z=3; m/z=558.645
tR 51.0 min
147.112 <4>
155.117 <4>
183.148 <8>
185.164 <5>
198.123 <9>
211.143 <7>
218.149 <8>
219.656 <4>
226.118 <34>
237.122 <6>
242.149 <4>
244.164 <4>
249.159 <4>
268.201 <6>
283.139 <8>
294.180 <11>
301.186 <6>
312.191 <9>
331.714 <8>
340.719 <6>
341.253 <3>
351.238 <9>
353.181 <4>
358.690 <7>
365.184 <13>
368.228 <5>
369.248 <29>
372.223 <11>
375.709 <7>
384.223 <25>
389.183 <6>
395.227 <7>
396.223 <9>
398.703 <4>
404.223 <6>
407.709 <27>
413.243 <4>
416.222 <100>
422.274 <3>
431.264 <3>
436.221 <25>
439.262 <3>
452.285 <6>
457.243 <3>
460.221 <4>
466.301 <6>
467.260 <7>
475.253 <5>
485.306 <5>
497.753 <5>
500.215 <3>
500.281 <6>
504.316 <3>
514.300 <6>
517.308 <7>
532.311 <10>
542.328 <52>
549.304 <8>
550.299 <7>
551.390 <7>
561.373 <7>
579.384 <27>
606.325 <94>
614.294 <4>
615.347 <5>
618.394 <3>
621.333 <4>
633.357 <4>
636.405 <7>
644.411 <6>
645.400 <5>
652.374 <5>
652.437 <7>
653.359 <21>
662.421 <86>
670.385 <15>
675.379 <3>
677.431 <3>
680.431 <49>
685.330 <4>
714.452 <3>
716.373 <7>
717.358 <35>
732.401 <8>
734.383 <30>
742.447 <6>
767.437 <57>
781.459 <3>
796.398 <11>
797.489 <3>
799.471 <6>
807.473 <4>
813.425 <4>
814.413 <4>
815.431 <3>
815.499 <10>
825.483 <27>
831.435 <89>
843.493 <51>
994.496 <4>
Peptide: (+26.02)-KLTPITYPQGLAM(+15.99)AK
Certainty: 0.90
Explained intensity: 81% | Cleavages seen: 14 of 14 | Taxon: Mus musculus | Precursor neutral mass: 1672.913 Da | Order taken from the database: none
Ions assigned:
y1 147.112
b1 155.117
int. PI-CO 183.148
int. PQ-CO 198.123
int. PI 211.143
y2 218.149
int. PQ 226.118
int. GLA 242.149
b2 268.201
int. PQG 283.139
int. LTP-H2O 294.180
y3-CH4SO 301.186
int. LTP 312.191
b6-H2O(2+) 331.714
b6(2+) 340.719
a3 341.253
b3-H2O 351.238
y3 365.184
b3 369.248
y4-CH4SO 372.223
y8-CH4SO(2+) 384.223
int. YPQ 389.183
int. PQGL 396.223
y8-NH3(2+) 407.709
b7-H2O(2+) 413.243
y8(2+) 416.222
y4 436.221
b4 466.301
int. PQGLA 467.260
int. PITY 475.253
y5-CH4SO 485.306
y9(2+) 497.753
y6-CH4SO 542.328
y5 549.304
a5 551.390
b5-H2O 561.373
b5 579.384
y6 606.325
int. PQGLAM(+15.99) 614.294
a6 652.437
b6-H2O 662.421
y7-CH4SO 670.385
b6 680.431
y7-NH3 717.358
y7 734.383
y8-CH4SO 767.437
y8-NH3 814.413
a7 815.499
b7-H2O 825.483
y8 831.435
b7 843.493
y9 994.496

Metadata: The sample originates from Mus musculus. Recorded for this sample: material: neutrophils; treatment: fMLP; bait GST-Rac1-G15A; extract: GST-Rac1-G15A pull-down, high-pH reversed-phase fractions. The proteins had been digested by trypsin. Data were collected with HCD fragmentation on Orbitrap Fusion Lumos.